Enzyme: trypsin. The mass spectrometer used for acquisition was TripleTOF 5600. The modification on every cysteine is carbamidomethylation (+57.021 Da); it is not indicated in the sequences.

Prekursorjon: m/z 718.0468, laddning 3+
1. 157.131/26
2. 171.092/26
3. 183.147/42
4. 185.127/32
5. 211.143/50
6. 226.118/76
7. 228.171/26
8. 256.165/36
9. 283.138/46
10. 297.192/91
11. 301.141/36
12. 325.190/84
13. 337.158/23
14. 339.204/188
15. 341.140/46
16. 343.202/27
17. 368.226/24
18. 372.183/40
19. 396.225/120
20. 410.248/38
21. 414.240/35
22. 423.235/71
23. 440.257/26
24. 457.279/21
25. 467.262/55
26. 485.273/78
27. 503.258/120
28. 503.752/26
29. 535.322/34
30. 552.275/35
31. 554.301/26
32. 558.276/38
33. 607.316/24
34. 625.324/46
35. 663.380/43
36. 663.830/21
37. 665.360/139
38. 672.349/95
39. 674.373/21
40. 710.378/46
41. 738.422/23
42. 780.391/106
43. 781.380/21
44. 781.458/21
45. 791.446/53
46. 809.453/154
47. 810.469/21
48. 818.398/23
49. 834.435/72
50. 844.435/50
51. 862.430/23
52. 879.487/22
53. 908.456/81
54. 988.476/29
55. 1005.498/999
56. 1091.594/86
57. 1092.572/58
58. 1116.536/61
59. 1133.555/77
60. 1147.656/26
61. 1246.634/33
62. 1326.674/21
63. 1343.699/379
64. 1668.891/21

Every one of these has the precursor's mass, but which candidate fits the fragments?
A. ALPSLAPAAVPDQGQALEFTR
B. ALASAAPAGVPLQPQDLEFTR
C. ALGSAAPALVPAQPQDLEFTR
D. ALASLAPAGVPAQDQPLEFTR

B, that is, ALASAAPAGVPLQPQDLEFTR. Number of matched b and y ions: 4 for A, 20 for B, 10 for C and 10 for D.

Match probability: 0.90
Assignments:
157.131: a2
183.147: PL-CO internal
185.127: b2
211.143: PL internal
226.118: QP internal
228.171: a3
256.165: b3
325.190: b4-H2O
339.204: PLQ internal
343.202: b4
396.225: b5-H2O
414.240: b5
423.235: y3
457.279: a6
467.262: b6-H2O
485.273: b6
503.258: y8²⁺
535.322: PAGVPL internal
552.275: y4
558.276: y9-H2O²⁺
663.830: y11-NH3²⁺
665.360: y5
672.349: y11²⁺
710.378: b9
780.391: y6
781.458: a10
791.446: b10-H2O
809.453: b10
834.435: y15²⁺
908.456: y7
988.476: y8-NH3
1005.498: y8
1116.536: y9-NH3
1133.555: y9
1147.656: b13
1246.634: y10
1326.674: y11-NH3
1343.699: y11